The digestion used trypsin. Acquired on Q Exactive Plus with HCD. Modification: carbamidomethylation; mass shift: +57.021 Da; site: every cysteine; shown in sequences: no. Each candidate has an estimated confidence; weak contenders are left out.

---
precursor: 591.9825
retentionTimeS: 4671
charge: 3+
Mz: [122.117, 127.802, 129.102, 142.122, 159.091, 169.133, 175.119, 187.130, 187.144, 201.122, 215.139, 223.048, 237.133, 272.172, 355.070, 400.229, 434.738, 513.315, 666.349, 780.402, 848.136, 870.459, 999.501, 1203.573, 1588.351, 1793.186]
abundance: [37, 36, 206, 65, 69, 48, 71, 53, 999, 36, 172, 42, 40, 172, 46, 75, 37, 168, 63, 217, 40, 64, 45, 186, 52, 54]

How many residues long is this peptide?
The peptide is 15 residues long.

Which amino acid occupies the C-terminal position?
Arginine (R).

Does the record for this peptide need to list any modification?
None.

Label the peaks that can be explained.
175.119 -> y1; 272.172 -> y2; 400.229 -> y3; 513.315 -> y4; 870.459 -> y7; 999.501 -> y8; 666.349 -> y11++; 780.402 -> y13++; 215.139 -> b2; 187.144 -> a2; 159.091 -> imm W

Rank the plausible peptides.
TIIDKGFENGWIQPR - 99%

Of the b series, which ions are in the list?
b2.

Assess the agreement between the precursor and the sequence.
Computed m/z 591.9809, giving +2.6 ppm error.